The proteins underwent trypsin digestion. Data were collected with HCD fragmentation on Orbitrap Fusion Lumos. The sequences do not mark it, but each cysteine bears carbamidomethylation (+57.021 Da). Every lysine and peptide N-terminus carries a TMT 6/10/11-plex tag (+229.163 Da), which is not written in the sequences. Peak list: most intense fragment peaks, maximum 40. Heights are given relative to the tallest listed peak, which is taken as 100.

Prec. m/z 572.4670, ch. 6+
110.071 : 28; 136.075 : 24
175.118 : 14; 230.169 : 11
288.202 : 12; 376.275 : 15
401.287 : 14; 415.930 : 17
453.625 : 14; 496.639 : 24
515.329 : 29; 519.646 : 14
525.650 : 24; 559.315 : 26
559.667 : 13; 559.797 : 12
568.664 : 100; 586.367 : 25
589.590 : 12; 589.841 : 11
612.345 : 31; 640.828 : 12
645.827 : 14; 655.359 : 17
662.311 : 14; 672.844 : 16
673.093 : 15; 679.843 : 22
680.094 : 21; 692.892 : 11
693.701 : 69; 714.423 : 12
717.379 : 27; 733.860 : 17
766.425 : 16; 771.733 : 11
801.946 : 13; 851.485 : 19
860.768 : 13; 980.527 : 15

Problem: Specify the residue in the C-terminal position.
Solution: Arginine, i.e. R.

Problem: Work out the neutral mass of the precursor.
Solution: Result 3428.758 Da; calc: (m/z − 1.00728) × 6.

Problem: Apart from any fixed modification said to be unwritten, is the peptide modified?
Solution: No modification to report.

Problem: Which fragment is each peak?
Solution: 175.118 = y1 +R; 288.202 = y2 +L; 401.287 = y3 +L; 515.329 = y4 +N; 586.367 = y5 +A; 714.423 = y6 +Q; 851.485 = y7 +H; 980.527 = y8 +E; 640.828 = y10++ +YH; 733.860 = y12++ +DA; 415.930 = b5+++; 453.625 = b6+++ +L; 496.639 = b7+++ +E; 525.650 = b8+++ +S; 568.664 = b9+++ +E; 612.345 = b10+++ +M; 655.359 = b11+++ +E; 693.701 = b12+++ +D; 717.379 = b13+++ +A; 771.733 = b14+++ +Y; 110.071 = imm H; 136.075 = imm Y; 230.169 = tag ion

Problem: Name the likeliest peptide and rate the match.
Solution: DAKDKLESEMEDAYHEHQANLLR
P(correct): 0.99

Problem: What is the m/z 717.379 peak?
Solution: m/z 717.379 is labelled b13+++, which refers to the first 13 residues (DAKDKLESEMEDA), charge 3+.

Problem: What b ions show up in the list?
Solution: b5, b6, b7, b8, b9, b10, b11, b12, b13 and b14.